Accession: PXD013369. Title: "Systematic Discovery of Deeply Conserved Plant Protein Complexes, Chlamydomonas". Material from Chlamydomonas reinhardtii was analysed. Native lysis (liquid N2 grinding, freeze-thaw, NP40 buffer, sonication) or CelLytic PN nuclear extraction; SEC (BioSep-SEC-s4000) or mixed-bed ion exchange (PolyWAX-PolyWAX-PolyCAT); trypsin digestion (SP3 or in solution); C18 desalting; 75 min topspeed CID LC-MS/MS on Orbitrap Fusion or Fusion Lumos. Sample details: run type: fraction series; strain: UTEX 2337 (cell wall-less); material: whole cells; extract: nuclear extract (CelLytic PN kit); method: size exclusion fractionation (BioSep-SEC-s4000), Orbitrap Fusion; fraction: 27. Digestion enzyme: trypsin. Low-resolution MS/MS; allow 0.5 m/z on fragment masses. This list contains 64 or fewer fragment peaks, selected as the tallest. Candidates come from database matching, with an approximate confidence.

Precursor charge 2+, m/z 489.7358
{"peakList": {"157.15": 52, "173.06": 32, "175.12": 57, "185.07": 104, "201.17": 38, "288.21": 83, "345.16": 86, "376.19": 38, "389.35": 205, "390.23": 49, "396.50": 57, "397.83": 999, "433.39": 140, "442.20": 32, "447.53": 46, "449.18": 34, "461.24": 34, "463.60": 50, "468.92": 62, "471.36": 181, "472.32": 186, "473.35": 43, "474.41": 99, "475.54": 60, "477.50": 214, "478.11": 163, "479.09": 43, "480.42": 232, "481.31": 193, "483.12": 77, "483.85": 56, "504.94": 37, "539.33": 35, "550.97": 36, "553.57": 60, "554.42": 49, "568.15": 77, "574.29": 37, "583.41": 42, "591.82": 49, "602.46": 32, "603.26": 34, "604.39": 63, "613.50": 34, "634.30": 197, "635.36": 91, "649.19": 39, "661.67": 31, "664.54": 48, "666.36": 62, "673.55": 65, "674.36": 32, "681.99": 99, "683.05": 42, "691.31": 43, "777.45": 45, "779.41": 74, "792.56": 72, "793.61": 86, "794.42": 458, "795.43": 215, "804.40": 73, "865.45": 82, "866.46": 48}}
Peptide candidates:
#1 LAC(+57.02)C(+57.02)WLR (secure)
Calculated monoisotopic mass: 977.4575 Da
Bonds covered: 6 of 6
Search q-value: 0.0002
Measured neutral mass: 977.457 Da
Fragment annotation: 397.83 -> y5 2+, 794.42 -> y5, 795.43 -> y5 isotope, 634.30 -> y4, 433.39 -> y6 2+, 185.07 -> b2, 474.41 -> y3, 635.36 -> y4 isotope, 345.16 -> b3, 288.21 -> y2, 865.45 -> y6, 804.40 -> b6, 175.12 -> y1, 866.46 -> y6 isotope, 691.31 -> b5